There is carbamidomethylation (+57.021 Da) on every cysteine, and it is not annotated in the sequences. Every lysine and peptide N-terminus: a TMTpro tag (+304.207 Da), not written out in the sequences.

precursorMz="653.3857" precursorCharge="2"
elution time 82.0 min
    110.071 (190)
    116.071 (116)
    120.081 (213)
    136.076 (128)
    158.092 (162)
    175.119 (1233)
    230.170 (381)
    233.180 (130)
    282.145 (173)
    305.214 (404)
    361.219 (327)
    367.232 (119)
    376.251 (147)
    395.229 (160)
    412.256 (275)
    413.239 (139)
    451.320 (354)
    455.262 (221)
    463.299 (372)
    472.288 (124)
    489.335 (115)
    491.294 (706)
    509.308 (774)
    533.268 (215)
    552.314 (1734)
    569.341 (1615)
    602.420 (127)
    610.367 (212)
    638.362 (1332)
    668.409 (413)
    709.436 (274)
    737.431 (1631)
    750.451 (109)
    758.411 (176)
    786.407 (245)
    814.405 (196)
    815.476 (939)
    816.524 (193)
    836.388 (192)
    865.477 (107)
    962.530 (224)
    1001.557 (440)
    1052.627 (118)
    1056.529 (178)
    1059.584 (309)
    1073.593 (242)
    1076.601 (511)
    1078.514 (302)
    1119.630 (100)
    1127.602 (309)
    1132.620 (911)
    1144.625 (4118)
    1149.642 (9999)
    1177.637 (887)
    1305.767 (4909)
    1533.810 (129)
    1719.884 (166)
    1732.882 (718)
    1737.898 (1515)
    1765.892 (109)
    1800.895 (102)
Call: WFVPPSLR [0.99]
PTMs: only the fixed ones
Elemental formula: C58[13C]7H97N13[15N]2O13
Explained intensity: 39%
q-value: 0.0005
Precursor neutral mass: 1304.757 Da
Stretches of unproven order: P5-L7
Labelled peaks: 120.081 immonium F, 158.092 y1-NH3, 175.119 y1, 282.145 internal PPS, 305.214 whole tag, 395.229 internal PPSL, 455.262 y4-NH3, 463.299 a1, 472.288 y4, 491.294 b1, 552.314 y5-NH3, 569.341 y5, 610.367 a2, 638.362 b2, 668.409 y6, 709.436 a3, 737.431 b3, 815.476 y7, 1305.767 parent

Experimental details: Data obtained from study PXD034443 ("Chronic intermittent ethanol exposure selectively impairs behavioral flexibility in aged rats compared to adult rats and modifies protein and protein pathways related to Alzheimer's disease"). The sample comes from Rattus norvegicus. The sample was digested using trypsin. The data come from Q Exactive HF.